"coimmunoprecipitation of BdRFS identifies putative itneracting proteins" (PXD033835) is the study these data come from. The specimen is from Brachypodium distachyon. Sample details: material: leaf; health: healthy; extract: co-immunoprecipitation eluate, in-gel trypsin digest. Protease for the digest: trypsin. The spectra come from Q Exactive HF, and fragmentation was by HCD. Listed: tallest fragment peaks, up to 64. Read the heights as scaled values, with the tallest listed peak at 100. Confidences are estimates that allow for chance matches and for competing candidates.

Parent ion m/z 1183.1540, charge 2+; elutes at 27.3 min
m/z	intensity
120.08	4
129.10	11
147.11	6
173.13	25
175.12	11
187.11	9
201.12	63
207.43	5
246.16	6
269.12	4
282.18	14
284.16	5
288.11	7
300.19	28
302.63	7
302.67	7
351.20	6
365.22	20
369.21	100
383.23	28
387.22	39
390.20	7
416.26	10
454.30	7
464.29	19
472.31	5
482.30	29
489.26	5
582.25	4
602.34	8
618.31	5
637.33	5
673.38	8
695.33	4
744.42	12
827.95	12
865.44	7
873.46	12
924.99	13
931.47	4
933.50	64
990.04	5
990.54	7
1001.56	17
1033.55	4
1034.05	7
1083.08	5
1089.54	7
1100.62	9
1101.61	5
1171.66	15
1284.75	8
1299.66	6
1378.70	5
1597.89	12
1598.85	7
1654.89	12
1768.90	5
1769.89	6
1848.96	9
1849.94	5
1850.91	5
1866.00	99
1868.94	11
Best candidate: TVVSIPNGPSELAVKEAAWGLAR
How sure: high, 99%
Alternative assignments: none in contention
Elemental formula: C106H173N29O32
Precursor mass error: +5.6 ppm
Share of listed intensity explained: 74%
Bond coverage: 17 of 22
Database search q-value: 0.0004
Species: Brachypodium distachyon
Residues whose order the peaks leave open: T1-V2, P6-N7, P9-E11, G20-L21
What each peak is:
mz,ion
369.21,b4-H2O
1866.00,y18
933.50,y18 2+
201.12,b2
387.22,b4
482.30,b5-H2O
300.19,b3
173.13,a2
1001.56,y9
1171.66,y11
282.18,b3-H2O
924.99,y18-NH3 2+
827.95,y16 2+
1597.89,y15
1654.89,y16
873.46,y8
744.42,y7
175.12,y1
416.26,y4
1100.62,y10
187.11,int VS
1848.96,y18-NH3
602.34,y5
1284.75,y12
673.38,y6
990.54,y19 2+ 13C
1034.05,y20 2+ 13C
246.16,y2
990.04,y19 2+
1083.08,y21 2+
1033.55,y20 2+
582.25,int PNGPSE
269.12,int PNG